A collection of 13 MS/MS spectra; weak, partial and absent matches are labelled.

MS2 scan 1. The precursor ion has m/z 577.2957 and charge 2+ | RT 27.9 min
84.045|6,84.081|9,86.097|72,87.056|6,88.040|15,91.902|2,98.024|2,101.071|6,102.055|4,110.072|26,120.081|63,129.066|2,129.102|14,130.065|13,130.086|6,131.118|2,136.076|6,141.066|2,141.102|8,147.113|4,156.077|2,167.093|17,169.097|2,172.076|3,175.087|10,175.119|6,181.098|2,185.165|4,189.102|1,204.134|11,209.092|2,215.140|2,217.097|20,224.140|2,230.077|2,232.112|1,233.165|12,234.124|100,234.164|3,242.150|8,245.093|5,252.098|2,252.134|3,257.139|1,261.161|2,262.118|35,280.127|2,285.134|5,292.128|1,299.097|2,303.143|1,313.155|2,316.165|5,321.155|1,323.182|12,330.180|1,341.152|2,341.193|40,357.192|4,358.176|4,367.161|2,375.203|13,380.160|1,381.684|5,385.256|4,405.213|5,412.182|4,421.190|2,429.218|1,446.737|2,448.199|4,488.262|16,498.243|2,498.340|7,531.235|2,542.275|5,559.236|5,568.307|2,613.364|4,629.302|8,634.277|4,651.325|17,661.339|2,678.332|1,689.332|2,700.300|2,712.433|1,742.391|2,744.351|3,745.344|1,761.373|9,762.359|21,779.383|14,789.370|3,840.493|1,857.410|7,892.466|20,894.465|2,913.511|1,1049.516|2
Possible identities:
#1 NFIQYFH(+57.02)K: favoured, 75%
Annotated peaks: {"147.113": "y1+", "341.193": "y2+", "488.262": "y3+", "651.325": "y4+", "779.383": "y5+", "892.466": "y6+", "446.737": "y6++", "262.118": "b2+", "375.203": "b3+", "129.102": "y1-H2O+", "130.086": "y1-NH3+", "323.182": "y2-H2O+", "762.359": "y5-NH3+", "381.684": "y5-NH3++", "245.093": "b2-NH3+", "357.192": "b3-H2O+", "358.176": "b3-NH3+", "87.056": "a1+", "234.124": "a2+", "233.165": "int(FI-CO)", "242.150": "int(IQ)", "261.161": "int(FI)", "292.128": "int(QY)", "405.213": "int(IQY)", "84.045": "immonium Q-NH3", "84.081": "immonium K-NH3", "86.097": "immonium L/I", "101.071": "immonium Q", "110.072": "immonium H", "120.081": "immonium F", "136.076": "immonium Y"}

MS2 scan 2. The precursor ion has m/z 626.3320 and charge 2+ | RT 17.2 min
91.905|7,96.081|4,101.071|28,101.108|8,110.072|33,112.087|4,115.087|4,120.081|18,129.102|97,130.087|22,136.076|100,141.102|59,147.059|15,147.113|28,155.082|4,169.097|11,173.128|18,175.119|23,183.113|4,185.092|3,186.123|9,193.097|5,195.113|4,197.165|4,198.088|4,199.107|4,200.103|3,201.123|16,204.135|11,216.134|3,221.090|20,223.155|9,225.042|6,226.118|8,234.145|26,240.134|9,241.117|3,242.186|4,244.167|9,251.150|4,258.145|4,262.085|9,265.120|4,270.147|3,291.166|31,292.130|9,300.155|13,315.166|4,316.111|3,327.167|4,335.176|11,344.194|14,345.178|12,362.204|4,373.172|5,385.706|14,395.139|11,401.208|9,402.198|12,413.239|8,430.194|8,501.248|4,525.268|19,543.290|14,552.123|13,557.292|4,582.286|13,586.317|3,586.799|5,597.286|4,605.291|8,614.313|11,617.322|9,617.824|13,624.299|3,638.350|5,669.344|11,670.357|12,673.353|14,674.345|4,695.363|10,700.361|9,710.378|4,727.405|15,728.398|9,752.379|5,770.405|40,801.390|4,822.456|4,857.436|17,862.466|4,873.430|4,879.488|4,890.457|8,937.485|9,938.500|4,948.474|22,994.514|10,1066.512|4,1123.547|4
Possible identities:
#1 KED(+57.02)ALLYQSK: uncertain, 40%
Annotated peaks: {"147.113": "y1+", "234.145": "y2+", "362.204": "y3+", "525.268": "y4+", "638.350": "y5+", "994.514": "y8+", "1123.547": "y9+", "258.145": "b2+", "430.194": "b3+", "614.313": "b5+", "727.405": "b6+", "890.457": "b7+", "129.102": "y1-H2O+", "130.087": "y1-NH3+", "216.134": "y2-H2O+", "344.194": "y3-H2O+", "345.178": "y3-NH3+", "240.134": "b2-H2O+", "241.117": "b2-NH3+", "597.286": "b5-NH3+", "710.378": "b6-NH3+", "873.430": "b7-NH3+", "501.248": "b8-NH3++", "101.108": "a1+", "402.198": "a3+", "586.317": "a5+", "862.466": "a7+", "617.322": "parent-H2O++", "617.824": "parent-NH3++", "101.071": "immonium Q", "136.076": "immonium Y"}

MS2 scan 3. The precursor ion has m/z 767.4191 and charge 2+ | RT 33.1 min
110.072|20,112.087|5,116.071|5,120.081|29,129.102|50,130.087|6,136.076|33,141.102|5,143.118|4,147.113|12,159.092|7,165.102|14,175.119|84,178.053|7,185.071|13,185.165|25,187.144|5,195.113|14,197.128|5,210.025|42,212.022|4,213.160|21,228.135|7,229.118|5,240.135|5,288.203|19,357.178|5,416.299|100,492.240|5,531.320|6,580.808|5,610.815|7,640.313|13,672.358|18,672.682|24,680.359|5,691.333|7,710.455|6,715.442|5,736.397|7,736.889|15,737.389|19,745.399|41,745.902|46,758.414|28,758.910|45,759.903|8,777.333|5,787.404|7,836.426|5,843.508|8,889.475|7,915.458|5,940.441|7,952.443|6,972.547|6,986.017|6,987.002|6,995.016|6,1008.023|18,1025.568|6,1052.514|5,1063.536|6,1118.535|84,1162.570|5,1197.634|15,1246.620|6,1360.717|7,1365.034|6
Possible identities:
#1 VLTPEEQLADKLR with a sodium ion in place of a proton (+21.982 Da); the site is not settled: probable, 90%
Annotated peaks: {"175.119": "y1+", "288.203": "y2+", "416.299": "y3+", "531.320": "y4+", "715.442": "y6+", "843.508": "y7+", "972.547": "y8+", "610.815": "y10++", "213.160": "b2+", "691.333": "b6+", "1118.535": "b10+", "1246.620": "b11+", "680.359": "b12++", "185.165": "a2+", "758.414": "parent-H2O++", "758.910": "parent-NH3++", "112.087": "immonium R-NH3"}

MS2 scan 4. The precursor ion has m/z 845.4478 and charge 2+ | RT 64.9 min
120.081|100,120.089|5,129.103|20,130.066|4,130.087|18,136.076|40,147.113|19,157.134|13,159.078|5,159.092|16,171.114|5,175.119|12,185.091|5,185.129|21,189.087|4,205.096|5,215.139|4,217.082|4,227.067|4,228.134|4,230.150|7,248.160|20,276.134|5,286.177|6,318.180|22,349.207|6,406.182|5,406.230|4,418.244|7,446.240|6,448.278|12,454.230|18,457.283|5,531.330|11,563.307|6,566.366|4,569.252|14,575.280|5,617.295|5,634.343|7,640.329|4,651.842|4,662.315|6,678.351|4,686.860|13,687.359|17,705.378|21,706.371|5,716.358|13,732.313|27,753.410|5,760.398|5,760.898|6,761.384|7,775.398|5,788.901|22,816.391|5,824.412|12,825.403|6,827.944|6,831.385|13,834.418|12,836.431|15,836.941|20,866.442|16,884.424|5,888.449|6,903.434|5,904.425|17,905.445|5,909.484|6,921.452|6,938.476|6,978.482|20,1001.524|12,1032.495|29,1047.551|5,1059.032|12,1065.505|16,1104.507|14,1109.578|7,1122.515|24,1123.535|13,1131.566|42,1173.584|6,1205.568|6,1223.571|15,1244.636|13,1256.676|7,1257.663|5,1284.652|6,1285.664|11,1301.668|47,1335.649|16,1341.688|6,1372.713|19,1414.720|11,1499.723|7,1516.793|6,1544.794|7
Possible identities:
#1 LGFAGLVQEISFGTTK + a sodium ion in place of a proton (+21.982 Da) (site open): probable, 90%
Annotated peaks: {"147.113": "y1+", "248.160": "y2+", "349.207": "y3+", "406.230": "y4+", "640.329": "y6+", "753.410": "y7+", "904.425": "y8+", "1032.495": "y9+", "1131.566": "y10+", "1244.636": "y11+", "1301.668": "y12+", "1372.713": "y13+", "686.860": "y13++", "760.398": "y14++", "788.901": "y15++", "171.114": "b2+", "318.180": "b3+", "446.240": "b5+", "1284.652": "b12+", "1341.688": "b13+", "129.103": "y1-H2O+", "130.087": "y1-NH3+", "230.150": "y2-H2O+", "678.351": "y13-NH3++", "418.244": "a5+", "836.431": "parent-H2O++", "836.941": "parent-NH3++", "159.078": "int(GT)", "205.096": "int(GF)", "228.134": "int(VQ)", "276.134": "int(GFA)", "120.081": "immonium F", "687.359": "y13++ iso1", "760.898": "y14++ iso1"}

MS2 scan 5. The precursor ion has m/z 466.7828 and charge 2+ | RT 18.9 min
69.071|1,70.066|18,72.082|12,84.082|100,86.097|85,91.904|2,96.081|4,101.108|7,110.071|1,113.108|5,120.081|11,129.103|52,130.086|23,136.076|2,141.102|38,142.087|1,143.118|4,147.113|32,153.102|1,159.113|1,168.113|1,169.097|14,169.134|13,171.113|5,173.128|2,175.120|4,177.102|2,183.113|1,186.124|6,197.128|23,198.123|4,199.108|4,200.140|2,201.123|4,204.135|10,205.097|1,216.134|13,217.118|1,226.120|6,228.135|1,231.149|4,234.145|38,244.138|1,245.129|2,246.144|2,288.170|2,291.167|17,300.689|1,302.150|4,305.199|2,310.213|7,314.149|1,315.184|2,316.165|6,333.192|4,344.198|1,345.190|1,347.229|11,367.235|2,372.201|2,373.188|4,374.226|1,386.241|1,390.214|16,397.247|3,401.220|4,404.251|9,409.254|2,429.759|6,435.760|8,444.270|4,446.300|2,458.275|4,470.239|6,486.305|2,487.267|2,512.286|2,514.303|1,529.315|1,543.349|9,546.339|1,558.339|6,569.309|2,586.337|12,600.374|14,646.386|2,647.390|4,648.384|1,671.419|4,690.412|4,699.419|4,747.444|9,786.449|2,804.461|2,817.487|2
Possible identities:
#1 (+57.02)-KGFPVLSK: outside chance, 25%
#2 K(+57.02)GFPVLSK: outside chance, 20%
Positional isomers that this scan does not fully resolve.
Annotated peaks (best match): {"147.113": "y1+", "234.145": "y2+", "347.229": "y3+", "446.300": "y4+", "543.349": "y5+", "690.412": "y6+", "747.444": "y7+", "374.226": "y7++", "186.124": "b1+", "390.214": "b3+", "487.267": "b4+", "244.138": "b4++", "586.337": "b5+", "699.419": "b6+", "786.449": "b7+", "129.103": "y1-H2O+", "130.086": "y1-NH3+", "216.134": "y2-H2O+", "217.118": "y2-NH3+", "226.120": "b2-NH3+", "372.201": "b3-H2O+", "373.188": "b3-NH3+", "470.239": "b4-NH3+", "569.309": "b5-NH3+", "558.339": "a5+", "671.419": "a6+", "458.275": "parent-NH3++", "169.134": "int(PV-CO)", "173.128": "int(LS-CO)", "177.102": "int(GF-CO)", "183.113": "int(LS-H2O)", "197.128": "int(PV)", "201.123": "int(LS)", "205.097": "int(GF)", "245.129": "int(FP)", "302.150": "int(GFP)", "310.213": "int(PVL)", "344.198": "int(FPV)", "397.247": "int(PVLS)", "401.220": "int(GFPV)", "70.066": "immonium P", "72.082": "immonium V", "84.082": "immonium K-NH3", "86.097": "immonium L/I", "101.108": "immonium K", "120.081": "immonium F"}

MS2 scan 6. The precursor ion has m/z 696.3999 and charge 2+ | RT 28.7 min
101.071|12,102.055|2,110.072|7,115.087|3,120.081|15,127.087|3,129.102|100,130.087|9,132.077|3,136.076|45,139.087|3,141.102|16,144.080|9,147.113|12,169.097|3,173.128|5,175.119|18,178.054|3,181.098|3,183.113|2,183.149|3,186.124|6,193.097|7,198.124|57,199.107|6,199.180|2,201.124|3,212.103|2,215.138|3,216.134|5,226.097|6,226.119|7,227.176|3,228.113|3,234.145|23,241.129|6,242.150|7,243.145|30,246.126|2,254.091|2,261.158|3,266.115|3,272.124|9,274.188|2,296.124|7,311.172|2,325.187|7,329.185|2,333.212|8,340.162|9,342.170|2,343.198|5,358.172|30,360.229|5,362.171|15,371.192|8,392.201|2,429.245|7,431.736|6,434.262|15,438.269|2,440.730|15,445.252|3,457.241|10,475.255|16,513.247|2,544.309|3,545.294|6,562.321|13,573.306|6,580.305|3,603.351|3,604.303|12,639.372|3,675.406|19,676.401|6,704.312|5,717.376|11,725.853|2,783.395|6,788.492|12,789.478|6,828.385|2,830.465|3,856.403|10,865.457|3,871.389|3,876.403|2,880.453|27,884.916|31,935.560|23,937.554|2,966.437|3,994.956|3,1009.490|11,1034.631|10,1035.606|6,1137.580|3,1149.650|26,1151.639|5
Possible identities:
#1 (+57.02)-GKDVFIIQTVSK: favoured, 75%
#2 GK(+57.02)DVFIIQTVSK: outside chance, 10%
Positional isomers that this scan does not fully resolve.
Annotated peaks (best match): {"147.113": "y1+", "234.145": "y2+", "333.212": "y3+", "434.262": "y4+", "562.321": "y5+", "675.406": "y6+", "788.492": "y7+", "935.560": "y8+", "1034.631": "y9+", "1149.650": "y10+", "639.372": "y11++", "243.145": "b2+", "358.172": "b3+", "457.241": "b4+", "604.303": "b5+", "830.465": "b7+", "129.102": "y1-H2O+", "130.087": "y1-NH3+", "216.134": "y2-H2O+", "544.309": "y5-H2O+", "545.294": "y5-NH3+", "226.119": "b2-NH3+", "340.162": "b3-H2O+", "429.245": "a4+", "311.172": "int(QTV-H2O)", "329.185": "int(QTV)", "343.198": "int(KDV)", "360.229": "int(VFI)", "362.171": "int(DVF)", "475.255": "int(DVFI)", "101.071": "immonium Q", "120.081": "immonium F"}

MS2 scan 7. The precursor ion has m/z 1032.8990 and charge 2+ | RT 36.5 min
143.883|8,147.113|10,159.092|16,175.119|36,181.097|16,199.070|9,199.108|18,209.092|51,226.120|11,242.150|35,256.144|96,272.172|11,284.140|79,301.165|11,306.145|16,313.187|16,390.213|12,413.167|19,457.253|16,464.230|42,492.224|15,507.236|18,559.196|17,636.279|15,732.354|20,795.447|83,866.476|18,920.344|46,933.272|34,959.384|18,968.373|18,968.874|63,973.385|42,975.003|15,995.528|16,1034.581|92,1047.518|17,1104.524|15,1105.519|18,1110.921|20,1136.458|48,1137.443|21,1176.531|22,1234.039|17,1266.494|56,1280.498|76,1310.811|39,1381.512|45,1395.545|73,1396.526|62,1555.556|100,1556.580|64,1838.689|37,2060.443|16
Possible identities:
#1 EPPWC(+57.02)DGSYC(+71.04)YEC(+57.02)TAR: favoured, 75%
Annotated peaks: {"175.119": "y1+", "507.236": "y4+", "636.279": "y5+", "973.385": "y7+", "1136.458": "y8+", "1280.498": "y10+", "1395.545": "y11+", "1555.556": "y12+", "1838.689": "y14+", "968.373": "y15++", "959.384": "y15-H2O++", "209.092": "b2-H2O+", "306.145": "b3-H2O+", "492.224": "b4-H2O+", "199.108": "a2+", "559.196": "int(PWC(+57.02)D)", "159.092": "immonium W"}

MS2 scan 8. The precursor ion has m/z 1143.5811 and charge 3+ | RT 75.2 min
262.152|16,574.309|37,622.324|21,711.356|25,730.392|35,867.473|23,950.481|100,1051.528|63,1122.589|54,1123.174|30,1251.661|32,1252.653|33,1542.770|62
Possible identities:
#1 ESGPGLVAPSQSLSITC(+57.02)TVSGFSLTGYGVNWVR isolated at M+2: uncertain, 60%
Annotated peaks: {"574.309": "y4+", "730.392": "y6+", "950.481": "y8+", "1051.528": "y9+", "1251.661": "y11+", "1542.770": "y14+", "711.356": "b8+", "622.324": "b7-H2O+"}

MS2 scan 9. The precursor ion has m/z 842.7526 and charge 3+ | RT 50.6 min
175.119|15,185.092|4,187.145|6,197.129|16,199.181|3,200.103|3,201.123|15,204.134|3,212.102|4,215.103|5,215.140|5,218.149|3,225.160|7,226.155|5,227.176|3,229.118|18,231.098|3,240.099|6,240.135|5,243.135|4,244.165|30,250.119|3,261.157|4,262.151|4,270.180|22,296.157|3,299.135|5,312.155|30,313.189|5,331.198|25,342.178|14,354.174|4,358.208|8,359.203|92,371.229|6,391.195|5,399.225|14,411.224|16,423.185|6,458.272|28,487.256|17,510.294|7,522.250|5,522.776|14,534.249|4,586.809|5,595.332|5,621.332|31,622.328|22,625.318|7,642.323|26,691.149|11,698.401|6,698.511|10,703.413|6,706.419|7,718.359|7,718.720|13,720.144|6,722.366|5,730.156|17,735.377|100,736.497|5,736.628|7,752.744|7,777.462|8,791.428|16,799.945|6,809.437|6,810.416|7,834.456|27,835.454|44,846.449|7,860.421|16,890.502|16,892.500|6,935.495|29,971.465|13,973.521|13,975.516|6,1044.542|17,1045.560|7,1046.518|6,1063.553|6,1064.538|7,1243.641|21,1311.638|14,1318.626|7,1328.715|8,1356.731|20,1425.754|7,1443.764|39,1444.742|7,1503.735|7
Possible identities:
#1 GLVEPVDVVDNAD(-18.01)GTQTVNYVPSR: uncertain, 60%
#2 GLVEPVDVVDNADGT(-18.01)QTVNYVPSR: outside chance, 10%
#3 GLVEPVDVVD(-18.01)NADGTQTVNYVPSR: outside chance, 10%
Positional isomers that this scan does not fully resolve.
Annotated peaks (best match): {"175.119": "y1+", "262.151": "y2+", "359.203": "y3+", "458.272": "y4+", "621.332": "y5+", "735.377": "y6+", "834.456": "y7+", "935.495": "y8+", "1063.553": "y9+", "1318.626": "y12+", "1503.735": "y14+", "1064.538": "y20++", "270.180": "b3+", "399.225": "b4+", "809.437": "b8+", "342.178": "y3-NH3+", "718.359": "y6-NH3+", "1045.560": "y9-H2O+", "1046.518": "y9-NH3+", "791.428": "b8-H2O+", "890.502": "b9-H2O+", "371.229": "a4+", "312.155": "int(PVD)", "411.224": "int(PVDV)", "510.294": "int(PVDVV)", "625.318": "int(PVDVVD)"}

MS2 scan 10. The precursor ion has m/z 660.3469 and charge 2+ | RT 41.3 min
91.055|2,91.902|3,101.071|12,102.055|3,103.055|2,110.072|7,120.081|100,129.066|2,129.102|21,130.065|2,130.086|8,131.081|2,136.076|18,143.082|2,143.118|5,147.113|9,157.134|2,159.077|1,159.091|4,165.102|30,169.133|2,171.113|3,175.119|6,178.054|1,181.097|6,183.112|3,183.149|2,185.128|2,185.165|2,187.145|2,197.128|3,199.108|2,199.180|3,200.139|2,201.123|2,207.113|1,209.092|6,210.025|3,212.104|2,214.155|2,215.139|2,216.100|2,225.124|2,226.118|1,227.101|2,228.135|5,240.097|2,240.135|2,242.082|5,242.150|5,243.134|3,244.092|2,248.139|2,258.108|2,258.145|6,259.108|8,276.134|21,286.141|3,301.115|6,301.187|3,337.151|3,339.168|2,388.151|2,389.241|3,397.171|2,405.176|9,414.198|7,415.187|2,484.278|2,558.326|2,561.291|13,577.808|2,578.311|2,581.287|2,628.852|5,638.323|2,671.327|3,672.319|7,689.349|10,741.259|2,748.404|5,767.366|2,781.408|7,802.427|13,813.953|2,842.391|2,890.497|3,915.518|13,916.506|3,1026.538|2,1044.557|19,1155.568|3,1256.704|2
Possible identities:
#1 FQELLQD(+57.02)LEK: probable, 90%
Annotated peaks: {"147.113": "y1+", "389.241": "y3+", "561.291": "y4+", "689.349": "y5+", "802.427": "y6+", "915.518": "y7+", "276.134": "b2+", "405.176": "b3+", "129.102": "y1-H2O+", "130.086": "y1-NH3+", "258.145": "y2-H2O+", "672.319": "y5-NH3+", "577.808": "y9-H2O++", "259.108": "b2-NH3+", "388.151": "b3-NH3+", "1026.538": "b8-H2O+", "1155.568": "b9-H2O+", "248.139": "a2+", "214.155": "int(LQ-CO)", "215.139": "int(EL-CO)", "225.124": "int(EL-H2O)", "240.097": "int(QE-H2O)", "242.150": "int(LQ)", "243.134": "int(EL)", "258.108": "int(QE)", "286.141": "int(D(+57.02)L)", "301.115": "int(QD(+57.02))", "397.171": "int(D(+57.02)LE-H2O)", "414.198": "int(LQD(+57.02))", "415.187": "int(D(+57.02)LE)", "484.278": "int(QELL)", "101.071": "immonium Q", "102.055": "immonium E", "120.081": "immonium F", "578.311": "y9-H2O++ iso1"}

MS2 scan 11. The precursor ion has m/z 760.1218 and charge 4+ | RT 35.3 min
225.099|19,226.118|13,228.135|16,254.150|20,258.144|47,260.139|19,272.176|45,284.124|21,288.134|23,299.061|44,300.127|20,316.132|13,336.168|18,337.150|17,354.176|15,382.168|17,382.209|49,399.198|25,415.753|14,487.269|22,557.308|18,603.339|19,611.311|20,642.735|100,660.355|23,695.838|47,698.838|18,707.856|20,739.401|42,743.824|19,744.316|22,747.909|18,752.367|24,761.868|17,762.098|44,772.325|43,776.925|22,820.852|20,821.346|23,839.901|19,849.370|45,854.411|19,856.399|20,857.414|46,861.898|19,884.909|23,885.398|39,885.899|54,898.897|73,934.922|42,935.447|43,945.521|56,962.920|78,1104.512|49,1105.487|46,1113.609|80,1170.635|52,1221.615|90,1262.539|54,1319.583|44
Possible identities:
#1 TWDWRETGTEH(+57.02)SPGVQPADVKEVVEK: outside chance, 35%
Annotated peaks: {"603.339": "y5+", "415.753": "y7++", "945.521": "y8+", "1113.609": "y10+", "557.308": "y10++", "747.909": "y14++", "288.134": "b2+", "1262.539": "b10+", "772.325": "b12++", "820.852": "b13++", "849.370": "b14++", "898.897": "b15++", "962.920": "b16++", "1104.512": "b19++", "258.144": "y2-H2O+", "739.401": "y14-NH3++", "260.139": "a2+", "254.150": "int(PGV)", "284.124": "int(PAD)", "382.209": "int(PGVQ)"}

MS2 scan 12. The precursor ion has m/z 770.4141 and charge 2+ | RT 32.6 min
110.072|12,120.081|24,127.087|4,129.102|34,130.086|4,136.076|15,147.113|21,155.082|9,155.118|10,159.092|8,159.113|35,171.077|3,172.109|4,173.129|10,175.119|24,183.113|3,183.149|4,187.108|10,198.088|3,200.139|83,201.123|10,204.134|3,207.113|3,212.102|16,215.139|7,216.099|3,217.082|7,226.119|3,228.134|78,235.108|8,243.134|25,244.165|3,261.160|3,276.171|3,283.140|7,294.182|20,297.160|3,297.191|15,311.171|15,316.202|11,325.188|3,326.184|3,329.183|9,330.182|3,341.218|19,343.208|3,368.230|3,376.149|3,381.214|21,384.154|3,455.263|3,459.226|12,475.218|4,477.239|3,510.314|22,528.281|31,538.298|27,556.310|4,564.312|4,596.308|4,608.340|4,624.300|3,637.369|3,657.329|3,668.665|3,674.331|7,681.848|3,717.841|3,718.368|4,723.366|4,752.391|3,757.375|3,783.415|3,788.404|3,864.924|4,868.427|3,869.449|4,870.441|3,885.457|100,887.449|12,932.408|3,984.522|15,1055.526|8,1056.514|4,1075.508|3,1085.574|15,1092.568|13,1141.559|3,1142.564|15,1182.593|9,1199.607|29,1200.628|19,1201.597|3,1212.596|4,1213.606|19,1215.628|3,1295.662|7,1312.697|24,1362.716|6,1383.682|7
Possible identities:
#1 (+57.02)-AVINTVPYDVVHR: outside chance, 35%
Annotated peaks: {"175.119": "y1+", "510.314": "y4+", "788.404": "y6+", "885.457": "y7+", "984.522": "y8+", "1085.574": "y9+", "1199.607": "y10+", "1312.697": "y11+", "228.134": "b2+", "341.218": "b3+", "455.263": "b4+", "556.310": "b5+", "868.427": "y7-NH3+", "1182.593": "y10-NH3+", "1295.662": "y11-NH3+", "538.298": "b5-H2O+", "637.369": "b6-H2O+", "200.139": "a2+", "173.129": "int(TV-CO)", "183.113": "int(TV-H2O)", "198.088": "int(NT-H2O)", "201.123": "int(TV)", "216.099": "int(NT)", "311.171": "int(INT-H2O)", "329.183": "int(INT)", "376.149": "int(PYD)", "475.218": "int(VPYD)", "110.072": "immonium H", "136.076": "immonium Y"}

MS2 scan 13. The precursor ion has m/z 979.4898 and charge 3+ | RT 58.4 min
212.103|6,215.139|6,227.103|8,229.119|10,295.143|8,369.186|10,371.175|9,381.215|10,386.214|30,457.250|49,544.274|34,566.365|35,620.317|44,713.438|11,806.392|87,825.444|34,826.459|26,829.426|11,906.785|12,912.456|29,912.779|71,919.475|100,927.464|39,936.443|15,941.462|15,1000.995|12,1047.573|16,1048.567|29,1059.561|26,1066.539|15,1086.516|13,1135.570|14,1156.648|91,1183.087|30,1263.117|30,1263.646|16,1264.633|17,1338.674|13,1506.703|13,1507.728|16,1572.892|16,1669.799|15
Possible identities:
#1 ISPLC(+57.02)HNLFALYDENTKLWYAPNR isolated at M+1: probable, 90%
Annotated peaks: {"386.214": "y3+", "457.250": "y4+", "620.317": "y5+", "806.392": "y6+", "919.475": "y7+", "1047.573": "y8+", "1669.799": "y13+", "927.464": "y15++", "1000.995": "y16++", "1183.087": "y19++", "1263.117": "y20++", "912.456": "y22+++", "941.462": "y23+++", "369.186": "y3-NH3+", "1135.570": "b10-H2O+", "936.443": "b16-NH3++", "212.103": "int(PN)", "371.175": "int(PLC(+57.02))"}

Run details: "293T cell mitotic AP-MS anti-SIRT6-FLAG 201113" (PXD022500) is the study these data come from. This one is from Homo sapiens. Paclitaxel-arrested 293T cells lysed, anti-FLAG immunoprecipitation, SDS-PAGE, in-gel tryptic digestion; nano-LC C18 120 min gradient, Q Exactive HF-X DDA, ion trap CID MS/MS; Sequest HT/Proteome Discoverer and SAINT scoring. Sample details: strain: HEK293T; material: cells; treatment: paclitaxel (mitotic arrest); time: mitosis; medium: DMEM with 10% fetal bovine serum; extract: anti-FLAG immunoprecipitation, in-gel digest. Enzyme: trypsin. Tandem mass spectra were obtained by HCD.